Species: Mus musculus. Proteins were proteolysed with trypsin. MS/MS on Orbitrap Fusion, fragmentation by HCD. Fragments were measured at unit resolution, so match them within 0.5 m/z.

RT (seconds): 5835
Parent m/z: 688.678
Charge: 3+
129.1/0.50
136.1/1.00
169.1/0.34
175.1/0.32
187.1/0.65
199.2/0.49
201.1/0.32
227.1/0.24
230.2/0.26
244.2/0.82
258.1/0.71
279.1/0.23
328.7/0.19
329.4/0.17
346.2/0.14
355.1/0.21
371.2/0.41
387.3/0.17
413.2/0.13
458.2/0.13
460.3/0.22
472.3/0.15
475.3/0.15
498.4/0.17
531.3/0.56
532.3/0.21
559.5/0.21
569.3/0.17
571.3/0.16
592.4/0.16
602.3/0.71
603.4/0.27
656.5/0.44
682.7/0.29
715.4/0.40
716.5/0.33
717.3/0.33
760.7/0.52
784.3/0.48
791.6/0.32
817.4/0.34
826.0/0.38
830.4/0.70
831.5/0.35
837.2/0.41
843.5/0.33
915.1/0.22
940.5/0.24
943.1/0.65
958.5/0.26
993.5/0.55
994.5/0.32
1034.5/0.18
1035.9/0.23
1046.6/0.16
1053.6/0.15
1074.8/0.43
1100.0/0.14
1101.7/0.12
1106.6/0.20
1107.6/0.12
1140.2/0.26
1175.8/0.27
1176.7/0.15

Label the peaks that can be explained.
244.2 -> y2+, 187.1 -> y3++, 460.3 -> y4+, 531.3 -> y5+, 602.3 -> y6+, 715.4 -> y7+, 830.4 -> y8+, 993.5 -> y9+, 1106.6 -> y10+, 258.1 -> b2+, 371.2 -> b3+, 958.5 -> b8+, 129.1 -> y1-H2O+, 227.1 -> y2-NH3+, 355.1 -> y3-H2O+, 940.5 -> b8-H2O+, 1053.6 -> b9-H2O+, 230.2 -> a2+, 682.7 -> precursor-H2O+++, 136.1 -> immonium Y, 532.3 -> y5+ iso1, 603.4 -> y6+ iso1, 831.5 -> y8+ iso1, 994.5 -> y9+ iso1, 1107.6 -> y10+ iso1

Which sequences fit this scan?
AWLLEEESLYDLAASEPK
ID confidence: secure, 99%